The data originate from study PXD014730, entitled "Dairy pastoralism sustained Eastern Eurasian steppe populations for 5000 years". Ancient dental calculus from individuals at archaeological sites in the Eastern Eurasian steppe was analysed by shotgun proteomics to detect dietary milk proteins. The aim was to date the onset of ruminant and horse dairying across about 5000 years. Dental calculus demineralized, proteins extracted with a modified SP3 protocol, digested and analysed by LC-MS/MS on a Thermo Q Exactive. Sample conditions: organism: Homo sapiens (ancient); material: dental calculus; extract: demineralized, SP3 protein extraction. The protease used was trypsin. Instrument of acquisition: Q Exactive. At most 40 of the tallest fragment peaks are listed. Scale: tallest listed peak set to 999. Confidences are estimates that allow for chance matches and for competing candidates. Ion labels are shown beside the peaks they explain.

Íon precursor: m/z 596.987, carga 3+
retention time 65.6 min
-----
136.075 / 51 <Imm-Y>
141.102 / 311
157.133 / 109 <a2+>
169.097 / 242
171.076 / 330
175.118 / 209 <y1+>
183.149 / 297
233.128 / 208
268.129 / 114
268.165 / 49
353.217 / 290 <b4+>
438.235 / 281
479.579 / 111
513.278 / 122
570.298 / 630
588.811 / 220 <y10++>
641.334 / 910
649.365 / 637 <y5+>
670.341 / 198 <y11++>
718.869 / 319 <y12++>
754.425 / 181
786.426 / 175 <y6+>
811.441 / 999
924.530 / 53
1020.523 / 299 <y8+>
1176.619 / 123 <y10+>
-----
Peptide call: LAPAPYGVSFHPYLTR
ID confidence: highly likely
Modified residues: none; Chemical formula: C86H125N21O21; Share of listed intensity explained: 35%; Bond coverage: 7 of 15; Precursor neutral mass: 1787.939 Da; Residues whose order the peaks leave open: L1-A4, G7-V8, S9-F10, P12-T15